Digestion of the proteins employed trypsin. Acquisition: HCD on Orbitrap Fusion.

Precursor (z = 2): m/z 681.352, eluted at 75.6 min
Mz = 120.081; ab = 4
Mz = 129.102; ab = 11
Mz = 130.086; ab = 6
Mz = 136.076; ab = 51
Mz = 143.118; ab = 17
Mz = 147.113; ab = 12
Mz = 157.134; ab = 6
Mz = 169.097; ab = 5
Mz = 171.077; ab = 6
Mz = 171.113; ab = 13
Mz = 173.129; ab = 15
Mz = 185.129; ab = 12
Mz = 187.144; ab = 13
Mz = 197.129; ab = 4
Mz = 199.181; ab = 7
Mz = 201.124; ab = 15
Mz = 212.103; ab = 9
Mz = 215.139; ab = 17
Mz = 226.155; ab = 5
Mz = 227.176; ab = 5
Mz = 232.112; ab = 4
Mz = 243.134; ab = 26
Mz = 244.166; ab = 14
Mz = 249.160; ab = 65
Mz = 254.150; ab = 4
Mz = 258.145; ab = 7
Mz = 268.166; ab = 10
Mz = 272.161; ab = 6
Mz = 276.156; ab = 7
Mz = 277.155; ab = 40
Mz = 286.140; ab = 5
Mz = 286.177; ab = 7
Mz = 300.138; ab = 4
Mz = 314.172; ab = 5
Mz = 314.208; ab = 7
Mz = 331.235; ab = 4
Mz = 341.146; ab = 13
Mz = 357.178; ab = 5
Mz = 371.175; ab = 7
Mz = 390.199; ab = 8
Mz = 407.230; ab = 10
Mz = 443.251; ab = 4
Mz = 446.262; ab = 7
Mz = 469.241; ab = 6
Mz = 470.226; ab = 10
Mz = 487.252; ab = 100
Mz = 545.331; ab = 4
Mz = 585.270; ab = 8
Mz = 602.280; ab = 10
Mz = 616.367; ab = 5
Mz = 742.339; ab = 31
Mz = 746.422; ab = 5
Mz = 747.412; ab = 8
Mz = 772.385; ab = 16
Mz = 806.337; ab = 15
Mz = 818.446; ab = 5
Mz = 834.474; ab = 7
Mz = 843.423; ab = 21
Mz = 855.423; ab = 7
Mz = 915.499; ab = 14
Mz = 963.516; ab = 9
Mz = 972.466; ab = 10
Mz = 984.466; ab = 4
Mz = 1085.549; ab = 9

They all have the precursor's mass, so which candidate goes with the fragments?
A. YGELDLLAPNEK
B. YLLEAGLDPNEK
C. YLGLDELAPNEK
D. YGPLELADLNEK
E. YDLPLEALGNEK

Candidate B. Ion matches (b and y): 4 for A, 10 for B, 6 for C, 3 for D and 4 for E.

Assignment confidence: 99%
Fragment matches: 487.252 [y_4], 249.160 [a_2], 136.076 [Y immonium], 277.155 [b_2], 243.134 [LE internal], 843.423 [y_8], 215.139 [LE-CO internal], 143.118 [GL-CO internal], 772.385 [y_7], 341.146 [PNE internal], 171.113 [GL internal], 147.113 [y_1], 129.102 [y_1-H2O], 602.280 [y_5], 470.226 [y_4-NH3], 972.466 [y_9], 1085.549 [y_10], 212.103 [PN internal], 390.199 [y_3], 258.145 [y_2-H2O], 276.156 [y_2], 199.181 [LL-CO internal], 469.241 [y_4-H2O], 130.086 [y_1-NH3], 227.176 [LL internal], 286.140 [GLD internal], 314.172 [LEA internal], 357.178 [AGLD internal]